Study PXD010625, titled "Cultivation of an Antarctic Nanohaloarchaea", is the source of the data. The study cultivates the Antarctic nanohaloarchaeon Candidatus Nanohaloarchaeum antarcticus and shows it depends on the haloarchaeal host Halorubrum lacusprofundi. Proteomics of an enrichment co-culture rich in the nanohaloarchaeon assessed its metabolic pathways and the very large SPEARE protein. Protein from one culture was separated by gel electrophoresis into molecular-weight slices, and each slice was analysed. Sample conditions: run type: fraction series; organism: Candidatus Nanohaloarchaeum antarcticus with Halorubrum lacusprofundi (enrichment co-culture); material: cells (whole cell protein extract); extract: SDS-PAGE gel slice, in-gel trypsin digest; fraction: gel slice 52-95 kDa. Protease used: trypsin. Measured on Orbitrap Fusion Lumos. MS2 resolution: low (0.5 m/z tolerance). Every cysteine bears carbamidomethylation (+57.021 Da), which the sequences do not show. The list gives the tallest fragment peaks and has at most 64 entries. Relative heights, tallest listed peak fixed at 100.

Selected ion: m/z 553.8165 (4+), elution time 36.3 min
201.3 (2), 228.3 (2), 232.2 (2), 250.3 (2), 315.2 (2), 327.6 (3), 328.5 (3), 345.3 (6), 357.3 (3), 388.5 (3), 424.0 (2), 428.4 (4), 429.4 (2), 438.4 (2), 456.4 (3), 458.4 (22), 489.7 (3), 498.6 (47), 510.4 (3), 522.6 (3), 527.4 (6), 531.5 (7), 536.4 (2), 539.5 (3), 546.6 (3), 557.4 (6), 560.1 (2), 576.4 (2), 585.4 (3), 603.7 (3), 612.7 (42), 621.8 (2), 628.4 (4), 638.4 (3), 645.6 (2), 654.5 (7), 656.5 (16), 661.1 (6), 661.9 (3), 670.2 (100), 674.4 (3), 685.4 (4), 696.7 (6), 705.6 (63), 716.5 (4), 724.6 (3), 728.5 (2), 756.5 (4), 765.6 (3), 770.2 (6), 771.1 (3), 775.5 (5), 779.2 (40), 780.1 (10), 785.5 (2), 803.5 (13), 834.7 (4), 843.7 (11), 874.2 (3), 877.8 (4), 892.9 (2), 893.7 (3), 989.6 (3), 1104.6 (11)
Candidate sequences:
#1 VKSLVEFADDIGRQPVLLGR	0.99
Modifications: none
Formula: C99H166N28O29
Theoretical neutral mass: 2211.2376 Da
Mass error: -0.3 ppm
Share of listed intensity explained: 74%
Bonds covered: 15 of 19
Neutral mass: 2211.237 Da
Order taken from the database: V1-K2, G12-Q14, G19-R20
Ion assignments: [(228.3, "b2"), (232.2, "y2"), (315.2, "b3"), (345.3, "y3"), (428.4, "b4"), (458.4, "y4"), (498.6, "y9^2"), (510.4, "b5-NH3"), (527.4, "b5"), (539.5, "y5-H2O"), (557.4, "y5"), (612.7, "y11^2"), (654.5, "y6"), (656.5, "b6"), (670.2, "y12^2"), (705.6, "y13^2"), (779.2, "y14^2"), (785.5, "b7-H2O"), (803.5, "b7"), (843.7, "y15^2"), (989.6, "b9"), (1104.6, "b10")]